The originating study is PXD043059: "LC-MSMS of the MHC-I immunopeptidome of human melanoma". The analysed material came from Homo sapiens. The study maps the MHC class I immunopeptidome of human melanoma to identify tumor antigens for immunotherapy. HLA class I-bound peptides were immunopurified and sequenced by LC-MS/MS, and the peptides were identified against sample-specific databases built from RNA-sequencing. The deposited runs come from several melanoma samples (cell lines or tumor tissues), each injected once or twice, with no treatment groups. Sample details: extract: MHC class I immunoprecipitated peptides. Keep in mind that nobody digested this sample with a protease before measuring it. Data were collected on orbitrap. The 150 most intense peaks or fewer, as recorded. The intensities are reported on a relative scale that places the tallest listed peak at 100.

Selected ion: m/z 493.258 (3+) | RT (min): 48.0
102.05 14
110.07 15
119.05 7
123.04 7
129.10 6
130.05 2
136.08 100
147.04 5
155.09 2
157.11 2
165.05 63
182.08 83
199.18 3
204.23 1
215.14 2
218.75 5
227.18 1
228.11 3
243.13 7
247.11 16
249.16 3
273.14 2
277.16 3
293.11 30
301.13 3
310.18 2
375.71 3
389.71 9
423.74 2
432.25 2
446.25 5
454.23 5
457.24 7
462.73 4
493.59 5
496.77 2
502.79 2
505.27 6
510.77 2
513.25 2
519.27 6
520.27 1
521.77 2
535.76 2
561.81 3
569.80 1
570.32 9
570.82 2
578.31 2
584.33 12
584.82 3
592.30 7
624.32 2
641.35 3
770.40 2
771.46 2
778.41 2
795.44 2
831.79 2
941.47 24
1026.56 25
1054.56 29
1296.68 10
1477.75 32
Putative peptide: RQNKNHYLLEY
Match confidence: confident
Mods: none
Monoisotopic mass: 1476.7474 Da
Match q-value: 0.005
Protein: SH3 domain-binding protein 4 (SH3BP4, Q9P0V3)
Observed mass: 1476.752 Da
Peak assignments:
* 182.08 = y1 +Y
* 641.35 = b5
* 778.41 = b6 +H
* 389.71 = b6^2
* 941.47 = b7 +Y
* 1054.56 = b8 +L
* 584.33 = b9^2 +L
* 1296.68 = b10 +E
* 293.11 = y2-18
* 624.32 = b5-17
* 462.73 = b7-17^2
* 519.27 = b8-17^2
* 1026.56 = a8
* 1477.75 = precursor
* 199.18 = internal-LL-28
* 215.14 = internal-LE-28
* 227.18 = internal-LL
* 243.13 = internal-LE
* 249.16 = internal-YL-28
* 273.14 = internal-HY-28
* 277.16 = internal-YL
* 301.13 = internal-HY
* 102.05 = Imm-E
* 110.07 = Imm-H
* 136.08 = Imm-Y